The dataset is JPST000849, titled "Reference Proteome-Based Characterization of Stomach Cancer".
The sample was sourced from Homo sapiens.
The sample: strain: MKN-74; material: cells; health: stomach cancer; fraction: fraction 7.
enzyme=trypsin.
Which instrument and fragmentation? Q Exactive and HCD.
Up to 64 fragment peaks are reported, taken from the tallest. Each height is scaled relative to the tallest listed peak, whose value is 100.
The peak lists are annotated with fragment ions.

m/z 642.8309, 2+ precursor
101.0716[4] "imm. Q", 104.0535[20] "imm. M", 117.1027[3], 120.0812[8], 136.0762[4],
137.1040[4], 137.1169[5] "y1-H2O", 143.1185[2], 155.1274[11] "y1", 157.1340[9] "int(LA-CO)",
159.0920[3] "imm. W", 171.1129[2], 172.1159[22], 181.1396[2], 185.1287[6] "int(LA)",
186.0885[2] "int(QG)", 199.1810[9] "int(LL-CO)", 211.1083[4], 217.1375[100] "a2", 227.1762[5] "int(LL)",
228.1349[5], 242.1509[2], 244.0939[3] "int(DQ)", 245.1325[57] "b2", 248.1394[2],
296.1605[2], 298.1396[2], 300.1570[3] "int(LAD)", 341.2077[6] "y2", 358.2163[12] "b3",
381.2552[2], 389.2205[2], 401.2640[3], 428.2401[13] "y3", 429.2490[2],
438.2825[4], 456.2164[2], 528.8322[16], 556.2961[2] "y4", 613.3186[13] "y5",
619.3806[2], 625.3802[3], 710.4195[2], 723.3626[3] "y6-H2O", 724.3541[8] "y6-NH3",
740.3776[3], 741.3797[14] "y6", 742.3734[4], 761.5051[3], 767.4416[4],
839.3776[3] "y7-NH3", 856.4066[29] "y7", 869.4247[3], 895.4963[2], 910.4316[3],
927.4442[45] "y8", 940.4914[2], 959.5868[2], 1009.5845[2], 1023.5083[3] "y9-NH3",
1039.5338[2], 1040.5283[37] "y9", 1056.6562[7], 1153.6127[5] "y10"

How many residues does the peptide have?
Number of residues: 11.

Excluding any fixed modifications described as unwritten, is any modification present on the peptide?
Affirmative: a heavy SILAC label on K11.

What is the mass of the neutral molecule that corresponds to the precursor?
Computed: 1283.647 Da. Method: (m/z − 1.00728) × 2.

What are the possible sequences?
MLLADQGQSWK[+8.0142] [firm, 99%]

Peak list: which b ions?
b2 and b3.

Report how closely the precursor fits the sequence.
Against the calculated m/z of 642.8285, the error is +3.8 ppm.